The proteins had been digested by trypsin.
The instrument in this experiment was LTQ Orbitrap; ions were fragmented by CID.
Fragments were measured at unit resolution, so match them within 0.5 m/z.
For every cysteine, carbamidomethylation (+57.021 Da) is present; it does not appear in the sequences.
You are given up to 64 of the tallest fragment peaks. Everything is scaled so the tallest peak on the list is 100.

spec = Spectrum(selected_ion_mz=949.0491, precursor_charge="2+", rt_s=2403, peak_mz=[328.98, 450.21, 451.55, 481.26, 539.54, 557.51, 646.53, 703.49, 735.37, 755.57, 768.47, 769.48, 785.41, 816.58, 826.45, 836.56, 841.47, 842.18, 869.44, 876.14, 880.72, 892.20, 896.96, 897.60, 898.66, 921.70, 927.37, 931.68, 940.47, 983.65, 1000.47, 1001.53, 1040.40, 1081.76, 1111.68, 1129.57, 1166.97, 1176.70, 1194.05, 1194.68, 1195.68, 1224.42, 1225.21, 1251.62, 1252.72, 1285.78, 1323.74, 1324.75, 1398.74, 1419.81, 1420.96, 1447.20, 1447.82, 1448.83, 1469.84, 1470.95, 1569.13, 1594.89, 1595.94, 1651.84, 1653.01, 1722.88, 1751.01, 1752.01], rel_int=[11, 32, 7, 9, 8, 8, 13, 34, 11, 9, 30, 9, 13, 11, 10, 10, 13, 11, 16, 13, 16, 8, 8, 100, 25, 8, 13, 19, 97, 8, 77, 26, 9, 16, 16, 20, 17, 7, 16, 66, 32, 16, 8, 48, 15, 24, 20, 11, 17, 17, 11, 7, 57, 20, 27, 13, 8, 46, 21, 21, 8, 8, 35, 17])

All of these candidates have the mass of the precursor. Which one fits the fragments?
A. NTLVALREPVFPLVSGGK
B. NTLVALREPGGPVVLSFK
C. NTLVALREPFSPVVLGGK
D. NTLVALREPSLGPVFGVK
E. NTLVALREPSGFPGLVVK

Option D: NTLVALREPSLGPVFGVK. A count of matched b and y ions gives 15 for A, 15 for B, 15 for C, 26 for D and 19 for E.

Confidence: 99%
Peak labels: b3 = 328.98 | y4 = 450.21 | b5-H2O = 481.26 | y6 = 646.53 | y7 = 703.49 | y14++ = 735.37 | b7 = 768.47 | b7 M+1 = 769.48 | y8 = 816.58 | b16++ = 826.45 | y16++ = 841.47 | a8 = 869.44 | b17++ = 876.14 | y17++ = 892.20 | b8 = 897.60 | b8 M+1 = 898.66 | parent-H2O++ = 940.47 | y10-NH3 = 983.65 | y10 = 1000.47 | y10 M+1 = 1001.53 | b10 = 1081.76 | y11-H2O = 1111.68 | y11 = 1129.57 | b11-H2O = 1176.70 | b11 = 1194.68 | b11 M+1 = 1195.68 | b12 = 1251.62 | b12 M+1 = 1252.72 | y12 = 1285.78 | y13 = 1398.74 | a14 = 1419.81 | b14 = 1447.82 | b14 M+1 = 1448.83 | y14 = 1469.84 | y14 M+1 = 1470.95 | y15 = 1569.13 | b15 = 1594.89 | b15 M+1 = 1595.94 | b16 = 1651.84 | b16 M+1 = 1653.01 | b17 = 1751.01 | b17 M+1 = 1752.01